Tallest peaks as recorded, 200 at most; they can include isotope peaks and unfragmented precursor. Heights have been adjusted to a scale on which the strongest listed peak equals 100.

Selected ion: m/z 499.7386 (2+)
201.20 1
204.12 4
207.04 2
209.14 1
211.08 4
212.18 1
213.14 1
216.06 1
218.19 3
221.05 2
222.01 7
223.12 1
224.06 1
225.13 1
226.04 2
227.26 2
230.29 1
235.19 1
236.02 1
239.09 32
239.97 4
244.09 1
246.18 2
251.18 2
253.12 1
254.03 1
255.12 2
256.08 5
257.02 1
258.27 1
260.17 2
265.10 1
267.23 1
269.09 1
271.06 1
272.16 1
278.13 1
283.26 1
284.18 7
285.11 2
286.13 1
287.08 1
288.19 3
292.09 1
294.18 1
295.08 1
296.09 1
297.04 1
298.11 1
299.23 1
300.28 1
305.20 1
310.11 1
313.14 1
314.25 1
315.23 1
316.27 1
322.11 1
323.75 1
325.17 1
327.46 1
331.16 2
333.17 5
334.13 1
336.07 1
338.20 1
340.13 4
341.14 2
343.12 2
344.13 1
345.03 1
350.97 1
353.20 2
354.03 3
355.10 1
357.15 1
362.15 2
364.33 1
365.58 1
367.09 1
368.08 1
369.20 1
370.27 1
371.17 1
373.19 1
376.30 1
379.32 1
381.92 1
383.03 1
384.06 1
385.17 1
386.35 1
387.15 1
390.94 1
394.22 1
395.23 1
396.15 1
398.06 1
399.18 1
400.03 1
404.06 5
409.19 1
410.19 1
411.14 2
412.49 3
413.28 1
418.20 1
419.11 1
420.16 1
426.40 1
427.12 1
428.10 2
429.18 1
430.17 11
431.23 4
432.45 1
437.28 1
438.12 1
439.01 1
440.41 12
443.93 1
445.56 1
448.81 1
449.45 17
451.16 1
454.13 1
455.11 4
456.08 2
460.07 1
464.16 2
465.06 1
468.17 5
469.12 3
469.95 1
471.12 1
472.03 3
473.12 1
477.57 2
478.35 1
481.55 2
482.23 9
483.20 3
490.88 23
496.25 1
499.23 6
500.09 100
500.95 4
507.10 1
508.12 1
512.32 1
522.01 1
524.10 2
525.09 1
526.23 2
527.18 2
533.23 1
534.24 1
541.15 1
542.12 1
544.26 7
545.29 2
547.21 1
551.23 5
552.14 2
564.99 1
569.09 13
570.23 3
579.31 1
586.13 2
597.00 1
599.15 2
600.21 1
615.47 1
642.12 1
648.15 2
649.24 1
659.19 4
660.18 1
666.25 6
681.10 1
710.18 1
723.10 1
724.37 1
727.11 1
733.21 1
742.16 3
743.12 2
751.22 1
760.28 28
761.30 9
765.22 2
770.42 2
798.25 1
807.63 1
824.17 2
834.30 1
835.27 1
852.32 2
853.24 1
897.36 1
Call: THTDNPWK
Confidence: confident, 99%
Also possible: none
Theoretical neutral mass: 997.4617 Da; Precursor error: +0.9 ppm; Explained intensity: 34%; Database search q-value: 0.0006; Source protein: Uncharacterized protein YybN (yybN, P37490); Taxon: Bacillus subtilis; Precursor neutral mass: 997.463 Da
Peak assignments: y2 333.17, y3 430.17, y4 544.26, y5 659.19, y6 760.28, y7 897.36, y7^2 449.45, b2 239.09, b3 340.13, b4 455.11, b5 569.09, b6 666.25, b7 852.32, b2-H2O 221.05, b3-H2O 322.11, b5-H2O 551.23, a2 211.08, precursor-H2O^2 490.88, y3 13C 431.23, y4 13C 545.29, b5 13C 570.23, y5 13C 660.18, y6 13C 761.30, b7 13C 853.24

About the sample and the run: Species sampled: Bacillus subtilis subsp. subtilis NCIB 3610 = ATCC 6051 = DSM 10. Conditions of this sample: strain: NCIB 3610; material: pellicle biofilm cells; time: 28 h. Proteolytic enzyme: trypsin. Fragmentation = HCD. Fragment tolerance: 0.5 m/z.